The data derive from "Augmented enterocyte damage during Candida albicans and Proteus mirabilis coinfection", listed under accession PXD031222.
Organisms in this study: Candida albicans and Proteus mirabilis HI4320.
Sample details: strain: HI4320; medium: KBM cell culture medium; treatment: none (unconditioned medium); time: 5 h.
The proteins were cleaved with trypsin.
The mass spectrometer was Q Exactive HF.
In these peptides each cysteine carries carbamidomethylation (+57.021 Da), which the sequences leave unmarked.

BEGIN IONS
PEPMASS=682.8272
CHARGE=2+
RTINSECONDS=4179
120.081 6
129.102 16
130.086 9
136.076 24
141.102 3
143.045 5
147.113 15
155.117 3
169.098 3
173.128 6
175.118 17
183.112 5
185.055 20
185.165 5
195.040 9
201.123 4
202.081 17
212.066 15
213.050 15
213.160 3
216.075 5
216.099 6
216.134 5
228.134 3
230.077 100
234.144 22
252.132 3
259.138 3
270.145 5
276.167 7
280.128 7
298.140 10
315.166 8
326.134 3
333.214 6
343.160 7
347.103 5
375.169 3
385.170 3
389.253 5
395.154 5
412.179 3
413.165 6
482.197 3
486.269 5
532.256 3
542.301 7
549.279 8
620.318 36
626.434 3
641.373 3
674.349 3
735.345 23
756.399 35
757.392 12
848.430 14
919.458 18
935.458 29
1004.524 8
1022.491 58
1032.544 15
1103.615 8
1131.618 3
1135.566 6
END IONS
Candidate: DNISSLDACITR [very strong, 99%]
Elemental formula: C54H93N17O22S | Monoisotopic mass: 1363.6402 Da | Bond coverage: 10 of 11 | Protein's organism: Proteus mirabilis | Stretches of unproven order: D1-N2
Ion assignments: internal IS-CO 173.128, y1+ 175.118, internal IS-H2O 183.112, internal IS 201.123, a2+ 202.081, b2-H2O+ 212.066, b2-NH3+ 213.050, internal NI 228.134, b2+ 230.077, y2-NH3+ 259.138, y2+ 276.167, a3+ 315.166, b3-NH3+ 326.134, b3+ 343.160, internal DAC 347.103, internal CIT 375.169, y3+ 389.253, b4-H2O+ 412.179, b4-NH3+ 413.165, y4-NH3+ 532.256, y4+ 549.279, y5+ 620.318, y6+ 735.345, y7+ 848.430, y8+ 935.458, y9+ 1022.491, y10+ 1135.566
Probably mixed in: RAQSVVDYLVSK [z=2] - y1+ 147.113, y2+ 234.144, y3+ 333.214, b5+ 542.301, b6+ 641.373, b7+ 756.399, b8+ 919.458, b9+ 1032.544, b10+ 1131.618